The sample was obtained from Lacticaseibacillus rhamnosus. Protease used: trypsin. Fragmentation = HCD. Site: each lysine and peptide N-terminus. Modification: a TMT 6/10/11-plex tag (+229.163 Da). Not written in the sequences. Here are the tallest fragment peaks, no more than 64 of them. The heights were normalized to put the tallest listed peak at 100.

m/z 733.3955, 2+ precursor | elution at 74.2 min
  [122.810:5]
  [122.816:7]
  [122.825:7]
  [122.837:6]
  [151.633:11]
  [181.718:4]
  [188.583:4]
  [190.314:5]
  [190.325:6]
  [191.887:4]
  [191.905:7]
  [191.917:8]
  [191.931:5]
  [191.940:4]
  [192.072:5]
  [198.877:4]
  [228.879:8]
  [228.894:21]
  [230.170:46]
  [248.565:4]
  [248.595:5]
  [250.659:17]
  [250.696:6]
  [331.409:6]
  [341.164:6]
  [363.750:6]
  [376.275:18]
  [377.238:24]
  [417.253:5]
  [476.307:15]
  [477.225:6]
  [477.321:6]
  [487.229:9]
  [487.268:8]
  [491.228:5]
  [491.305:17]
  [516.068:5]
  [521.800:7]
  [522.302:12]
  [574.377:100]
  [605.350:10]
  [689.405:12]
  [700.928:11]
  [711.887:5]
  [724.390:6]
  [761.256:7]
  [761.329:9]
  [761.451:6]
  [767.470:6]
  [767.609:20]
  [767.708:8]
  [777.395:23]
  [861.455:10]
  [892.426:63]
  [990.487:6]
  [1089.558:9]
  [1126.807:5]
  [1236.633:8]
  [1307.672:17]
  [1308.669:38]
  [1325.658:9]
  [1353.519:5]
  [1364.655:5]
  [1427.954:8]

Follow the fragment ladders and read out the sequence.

Precursor record: m/z 733.3955 | charge 2+ | neutral mass 1464.776 Da.

y ions, from the C-terminus, starting at water plus a proton (19.018):
y1 376.275: +357.257 = K(+229.16)
y2 477.321: +101.046 = T
y3 574.377: +97.056 = P
y4 689.405: +115.028 = D
y6 861.455: +172.050 = a gap (could be D + G, in either order)
y7 990.487: +129.032 = E
y8 1089.558: +99.071 = V
Taking the last y ion from MH+ leaves 376.23 = F with the terminal +229.16

Beginning at a proton (1.007), read the b ions from the N-terminus:
b1 377.238: +376.231 = F with the terminal +229.16
b2 476.307: +99.069 = V
b3 605.350: +129.043 = E
b5 777.395: +172.045 = a gap (could be D + G, in either order)
b6 892.426: +115.031 = D
Gap between the last b ion and the whole peptide (MH+, less water): 555.35 = a gap that this step does not resolve

Together the steps give FVE[172.045]DPTK, with each open stretch written as its mass.

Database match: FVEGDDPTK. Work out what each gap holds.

172.045 = GD (calculated 172.048)
Calculated mass 1464.787 Da; observed 1464.776 Da.

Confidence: 0.90
What each peak is: 230.170: intact tag, 376.275: y1, 377.238: b1, 476.307: b2, 477.321: y2, 487.229: y7-NH3 2+, 574.377: y3, 605.350: b3, 689.405: y4, 724.390: precursor-H2O 2+, 777.395: b5, 861.455: y6, 892.426: b6, 990.487: y7, 1089.558: y8